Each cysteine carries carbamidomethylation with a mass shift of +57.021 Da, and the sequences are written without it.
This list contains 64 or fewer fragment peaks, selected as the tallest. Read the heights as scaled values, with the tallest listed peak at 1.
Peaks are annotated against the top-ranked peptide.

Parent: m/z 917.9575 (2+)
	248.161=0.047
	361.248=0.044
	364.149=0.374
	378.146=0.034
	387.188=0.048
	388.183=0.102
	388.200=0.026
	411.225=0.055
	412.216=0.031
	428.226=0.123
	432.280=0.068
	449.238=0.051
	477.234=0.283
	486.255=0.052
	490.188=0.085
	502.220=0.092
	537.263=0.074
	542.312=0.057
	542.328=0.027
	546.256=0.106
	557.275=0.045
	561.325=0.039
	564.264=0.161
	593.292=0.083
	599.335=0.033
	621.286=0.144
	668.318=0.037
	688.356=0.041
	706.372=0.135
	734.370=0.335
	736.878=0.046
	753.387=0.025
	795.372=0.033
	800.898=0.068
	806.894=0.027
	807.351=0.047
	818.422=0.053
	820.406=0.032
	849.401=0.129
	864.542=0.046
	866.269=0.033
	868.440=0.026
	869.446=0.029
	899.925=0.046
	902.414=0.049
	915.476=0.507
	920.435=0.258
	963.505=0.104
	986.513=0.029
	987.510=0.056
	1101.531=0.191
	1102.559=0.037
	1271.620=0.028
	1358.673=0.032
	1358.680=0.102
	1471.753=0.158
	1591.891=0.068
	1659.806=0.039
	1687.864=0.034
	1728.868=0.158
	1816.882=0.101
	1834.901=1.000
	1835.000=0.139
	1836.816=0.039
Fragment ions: 248.16 (y2 +TK), 361.25 (y3 +L), 432.28 (y4 +A), 561.33 (y5 +E), 818.42 (y8 +GEA), 915.48 (y9 +P), 986.51 (y10 +A), 1101.53 (y11 +D), 1358.68 (y14 +SGL), 1471.75 (y15 +I), 800.90 (y16++ +E), 364.15 (b3 +SFE), 477.23 (b4 +I), 564.26 (b5 +S), 621.29 (b6 +G), 734.37 (b7 +L), 849.40 (b8 +D), 920.44 (b9 +A), 449.24 (y9-H2O++), 546.26 (b5-H2O), 902.41 (b9-H2O), 593.29 (a6), 706.37 (a7), 1834.90 (parent), 387.19 (internal EISG)
Peptide call: SFEISGLDAPGEAEALTK
Conf.: 0.99
Chemical formula: C80H127N19O30
Mass error: +0.4 ppm
Backbone bonds with an ion: 13 of 17
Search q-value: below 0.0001

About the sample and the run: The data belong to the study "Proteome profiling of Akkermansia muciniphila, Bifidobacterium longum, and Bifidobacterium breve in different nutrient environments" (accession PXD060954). Sampled organism(s): Akkermansia muciniphila ATCC BAA-835. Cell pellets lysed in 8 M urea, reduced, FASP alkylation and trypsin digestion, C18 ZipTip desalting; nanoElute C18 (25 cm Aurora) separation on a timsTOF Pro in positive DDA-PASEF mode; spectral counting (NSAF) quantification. Conditions of this sample: strain: ATCC BAA-835; treatment: monoculture; medium: BHI base medium; material: cell pellet; time: 24 h. The sample was digested using trypsin. Data were collected on timsTOF Pro.